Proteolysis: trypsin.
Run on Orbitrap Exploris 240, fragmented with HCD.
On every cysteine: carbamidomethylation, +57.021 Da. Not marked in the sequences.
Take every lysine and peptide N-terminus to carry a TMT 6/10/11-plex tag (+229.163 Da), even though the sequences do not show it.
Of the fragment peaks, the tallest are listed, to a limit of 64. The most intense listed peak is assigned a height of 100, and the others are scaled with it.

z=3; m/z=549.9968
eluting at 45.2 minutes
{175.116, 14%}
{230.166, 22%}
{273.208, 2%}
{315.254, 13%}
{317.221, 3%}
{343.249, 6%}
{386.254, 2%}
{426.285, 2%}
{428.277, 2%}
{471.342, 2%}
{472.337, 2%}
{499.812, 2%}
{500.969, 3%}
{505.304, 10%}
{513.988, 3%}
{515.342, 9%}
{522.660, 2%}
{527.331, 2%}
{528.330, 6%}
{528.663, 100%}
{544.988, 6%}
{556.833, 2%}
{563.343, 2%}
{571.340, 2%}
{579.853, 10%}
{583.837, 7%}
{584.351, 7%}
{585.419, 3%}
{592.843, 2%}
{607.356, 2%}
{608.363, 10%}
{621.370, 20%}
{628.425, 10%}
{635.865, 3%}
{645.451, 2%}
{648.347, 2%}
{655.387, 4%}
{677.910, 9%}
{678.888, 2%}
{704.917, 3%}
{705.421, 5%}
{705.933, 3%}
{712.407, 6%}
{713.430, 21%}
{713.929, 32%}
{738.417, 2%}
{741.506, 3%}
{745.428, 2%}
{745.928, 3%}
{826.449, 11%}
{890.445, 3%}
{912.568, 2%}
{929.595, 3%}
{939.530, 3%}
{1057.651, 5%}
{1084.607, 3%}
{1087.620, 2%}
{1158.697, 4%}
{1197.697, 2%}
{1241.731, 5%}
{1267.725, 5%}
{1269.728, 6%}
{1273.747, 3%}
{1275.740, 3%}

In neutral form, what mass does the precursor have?
Mass (neutral) 1646.969 Da, computed as (m/z − 1.00728) × 3.

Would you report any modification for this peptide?
Yes. Modification list: oxidation on M2.

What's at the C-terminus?
Arginine, R.

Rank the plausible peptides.
LM(ox)TGAGNILKR - confident

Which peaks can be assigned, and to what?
{"y1": 175.12, "y3": 645.45, "y6": 929.60, "y8": 1057.65, "y9": 1158.70, "y9 2+": 579.85, "b1": 343.25, "b4": 648.35, "b7": 890.45, "y2-NH3": 515.34, "y3-NH3": 628.43, "y4-NH3": 741.51, "y5-NH3 2+": 428.28, "y6-NH3": 912.57, "y9-NH3 2+": 571.34, "y10-CH4SO": 1241.73, "b2-CH4SO": 426.29, "b3-CH4SO": 527.33, "b4-CH4SO": 584.35, "b5-CH4SO": 655.39, "b6-CH4SO": 712.41, "b7-CH4SO": 826.45, "b8-CH4SO": 939.53, "a1": 315.25, "p-CH4SO 3+": 528.66, "intact tag": 230.17}

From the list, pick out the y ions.
y1, y3, y6, y8 and y9.

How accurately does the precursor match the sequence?
Theory gives m/z 550.0042; the error is then -13.4 ppm.

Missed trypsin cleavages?
Yes: after K10 (1 in all).